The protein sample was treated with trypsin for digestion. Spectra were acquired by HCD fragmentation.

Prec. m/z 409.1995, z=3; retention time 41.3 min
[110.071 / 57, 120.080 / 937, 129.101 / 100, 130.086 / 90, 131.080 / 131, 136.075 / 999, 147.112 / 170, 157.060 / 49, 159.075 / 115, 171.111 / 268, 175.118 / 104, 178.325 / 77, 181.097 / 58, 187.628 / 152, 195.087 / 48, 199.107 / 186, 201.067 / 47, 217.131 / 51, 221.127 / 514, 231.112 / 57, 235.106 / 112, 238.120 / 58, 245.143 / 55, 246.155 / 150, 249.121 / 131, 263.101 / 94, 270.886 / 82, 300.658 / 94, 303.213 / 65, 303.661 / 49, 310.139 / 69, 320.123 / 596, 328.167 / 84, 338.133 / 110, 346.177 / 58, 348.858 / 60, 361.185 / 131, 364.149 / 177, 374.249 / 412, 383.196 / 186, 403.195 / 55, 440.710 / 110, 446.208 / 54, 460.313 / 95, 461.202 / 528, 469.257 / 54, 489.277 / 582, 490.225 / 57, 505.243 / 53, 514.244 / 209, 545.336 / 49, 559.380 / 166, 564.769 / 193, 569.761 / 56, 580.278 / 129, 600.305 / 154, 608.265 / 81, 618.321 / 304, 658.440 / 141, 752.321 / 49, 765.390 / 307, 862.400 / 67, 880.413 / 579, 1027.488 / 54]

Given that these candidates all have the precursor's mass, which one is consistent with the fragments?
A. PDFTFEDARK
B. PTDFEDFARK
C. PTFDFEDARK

The answer is C. b and y ions that find a matching peak: 12 for A, 11 for B and 18 for C.

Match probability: 0.99
Identified fragments: 120.080 [F immonium] | 129.101 [y1-H2O] | 130.086 [y1-NH3] | 147.112 [y1] | 171.111 [a2] | 181.097 [b2-H2O] | 187.628 [y3²⁺] | 199.107 [b2] | 221.127 [TF-CO internal] | 231.112 [TF-H2O internal] | 235.106 [FD-CO internal] | 245.143 [y4²⁺] | 249.121 [TF internal] | 263.101 [FD internal] | 300.658 [y5-H2O²⁺] | 303.213 [y2] | 328.167 [b3-H2O] | 346.177 [b3] | 364.149 [TFD internal] | 374.249 [y3] | 383.196 [y6²⁺] | 403.195 [p-H2O³⁺] | 440.710 [y7²⁺] | 461.202 [b4] | 489.277 [y4] | 505.243 [y8-H2O²⁺] | 514.244 [y8²⁺] | 564.769 [y9²⁺] | 580.278 [a5] | 600.305 [y5-H2O] | 608.265 [b5] | 618.321 [y5] | 765.390 [y6] | 862.400 [y7-H2O] | 880.413 [y7] | 1027.488 [y8]